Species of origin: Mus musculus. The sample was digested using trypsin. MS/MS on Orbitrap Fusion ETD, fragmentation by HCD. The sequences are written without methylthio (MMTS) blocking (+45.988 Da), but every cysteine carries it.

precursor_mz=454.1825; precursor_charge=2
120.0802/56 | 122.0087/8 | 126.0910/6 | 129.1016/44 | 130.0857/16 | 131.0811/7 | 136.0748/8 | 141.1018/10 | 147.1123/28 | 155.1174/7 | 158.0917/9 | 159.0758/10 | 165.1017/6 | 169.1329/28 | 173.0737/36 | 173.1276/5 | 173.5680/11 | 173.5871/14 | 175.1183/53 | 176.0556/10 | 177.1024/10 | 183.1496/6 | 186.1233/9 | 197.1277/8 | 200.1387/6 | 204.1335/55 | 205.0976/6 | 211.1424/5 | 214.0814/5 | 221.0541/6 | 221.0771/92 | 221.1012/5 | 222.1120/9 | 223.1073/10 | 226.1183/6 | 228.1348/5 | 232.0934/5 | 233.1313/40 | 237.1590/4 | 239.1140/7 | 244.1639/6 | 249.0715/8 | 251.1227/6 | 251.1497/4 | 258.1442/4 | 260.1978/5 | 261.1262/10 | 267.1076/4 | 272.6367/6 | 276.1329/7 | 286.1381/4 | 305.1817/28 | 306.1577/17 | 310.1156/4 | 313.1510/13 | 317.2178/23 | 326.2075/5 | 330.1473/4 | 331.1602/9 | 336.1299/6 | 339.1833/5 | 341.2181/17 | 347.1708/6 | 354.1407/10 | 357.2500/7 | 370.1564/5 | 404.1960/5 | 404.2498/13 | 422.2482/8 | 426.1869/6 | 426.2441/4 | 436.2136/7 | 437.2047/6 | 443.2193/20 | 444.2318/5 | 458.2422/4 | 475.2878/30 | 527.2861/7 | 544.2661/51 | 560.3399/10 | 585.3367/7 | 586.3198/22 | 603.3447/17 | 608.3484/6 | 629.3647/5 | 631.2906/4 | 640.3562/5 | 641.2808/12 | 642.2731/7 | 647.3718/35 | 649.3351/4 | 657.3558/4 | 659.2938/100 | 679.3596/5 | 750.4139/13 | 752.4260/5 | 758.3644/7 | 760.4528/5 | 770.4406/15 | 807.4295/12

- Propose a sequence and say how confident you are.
  CVDTHMR (99%)

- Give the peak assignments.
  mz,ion
175.1183,y1
306.1577,y2
443.2193,y3
544.2661,y4
272.6367,y4++
659.2938,y5
330.1473,y5++
758.3644,y6
249.0715,b2
158.0917,y1-NH3
426.1869,y3-NH3
641.2808,y5-H2O
642.2731,y5-NH3
122.0087,a1
221.0771,a2
336.1299,internal-DTH-H2O
354.1407,internal-DTH
370.1564,internal-THM

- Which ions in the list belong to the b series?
  b2.